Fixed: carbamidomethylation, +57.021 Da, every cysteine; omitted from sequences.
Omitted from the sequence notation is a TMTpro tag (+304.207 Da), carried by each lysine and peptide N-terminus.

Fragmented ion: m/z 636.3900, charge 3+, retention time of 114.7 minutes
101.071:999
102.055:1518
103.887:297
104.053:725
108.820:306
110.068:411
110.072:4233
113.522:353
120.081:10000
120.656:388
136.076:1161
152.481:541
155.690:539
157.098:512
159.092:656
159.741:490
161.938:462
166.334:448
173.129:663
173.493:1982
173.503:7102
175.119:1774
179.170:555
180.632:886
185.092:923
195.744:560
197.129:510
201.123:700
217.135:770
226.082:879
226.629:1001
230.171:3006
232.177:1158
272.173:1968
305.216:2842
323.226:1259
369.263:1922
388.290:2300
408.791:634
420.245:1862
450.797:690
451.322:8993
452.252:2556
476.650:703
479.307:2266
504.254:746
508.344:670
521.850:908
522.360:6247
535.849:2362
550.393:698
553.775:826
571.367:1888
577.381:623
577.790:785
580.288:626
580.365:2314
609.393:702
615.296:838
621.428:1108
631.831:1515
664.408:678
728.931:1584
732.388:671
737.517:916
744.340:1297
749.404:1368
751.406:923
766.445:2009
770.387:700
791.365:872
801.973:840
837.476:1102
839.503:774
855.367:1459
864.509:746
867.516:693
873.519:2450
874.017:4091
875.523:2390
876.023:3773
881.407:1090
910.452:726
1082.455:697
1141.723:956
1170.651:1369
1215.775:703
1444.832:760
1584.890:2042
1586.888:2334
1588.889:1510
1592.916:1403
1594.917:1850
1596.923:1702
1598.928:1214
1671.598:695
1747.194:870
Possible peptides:
- KYGLAWEK (99%)
Modifications: only the fixed ones
Precursor neutral mass: 1906.148 Da
Order not shown by the fragments: none
Ion assignments: 102.055 [imm(E)] | 136.076 [imm(Y)] | 159.092 [imm(W)] | 305.216 [cleaved tag] | 369.263 [b1++] | 450.797 [b2++] | 451.322 [y1+] | 479.307 [b3++] | 535.849 [b4++] | 571.367 [b5++] | 580.365 [y2+] | 664.408 [b6++] | 728.931 [b7++] | 737.517 [b1+] | 766.445 [y3+] | 837.476 [y4+] | 1141.723 [b5+] | 1170.651 [y7+]

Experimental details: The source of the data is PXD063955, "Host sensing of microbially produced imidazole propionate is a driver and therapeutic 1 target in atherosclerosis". Sampled organism(s): Mus musculus. The enzyme used for digestion was trypsin. Peptides were fragmented with HCD and the spectra were recorded on Orbitrap Fusion.